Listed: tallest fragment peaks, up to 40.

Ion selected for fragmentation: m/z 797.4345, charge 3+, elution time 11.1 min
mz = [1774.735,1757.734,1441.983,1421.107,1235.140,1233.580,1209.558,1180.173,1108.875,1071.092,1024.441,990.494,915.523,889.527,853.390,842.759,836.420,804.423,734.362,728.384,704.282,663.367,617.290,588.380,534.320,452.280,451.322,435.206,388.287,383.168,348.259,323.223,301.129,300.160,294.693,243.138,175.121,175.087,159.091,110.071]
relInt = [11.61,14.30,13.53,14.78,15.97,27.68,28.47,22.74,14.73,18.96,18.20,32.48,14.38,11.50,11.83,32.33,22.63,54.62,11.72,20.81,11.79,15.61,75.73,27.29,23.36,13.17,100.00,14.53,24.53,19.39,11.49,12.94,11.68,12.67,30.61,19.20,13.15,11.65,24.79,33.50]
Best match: (+304.21)-QENQWNELLETLHK(+304.21), 90%
Modified residues: a TMTpro tag on the N-terminus and a TMTpro tag on K14
Precursor mass error: -2.9 ppm
Explained intensity: 38%
From protein: DENN domain-containing protein 1A (DENND1A, Q8TEH3)
Taxon: Homo sapiens
Fragment annotation: 451.322 is y1; 588.380 is y2; 294.693 is y2(2+); 804.423 is b4; 990.494 is b5; 1233.580 is b7; 534.320 is a2; 110.071 is H immonium; 159.091 is W immonium

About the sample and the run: Organism: Homo sapiens. Sample conditions: run type: fraction series; material: spinal cord tissue; extract: high-pH reversed-phase peptide fraction; fraction: 87. enzyme=trypsin. MS2 spectra: HCD, acquired on Orbitrap Astral.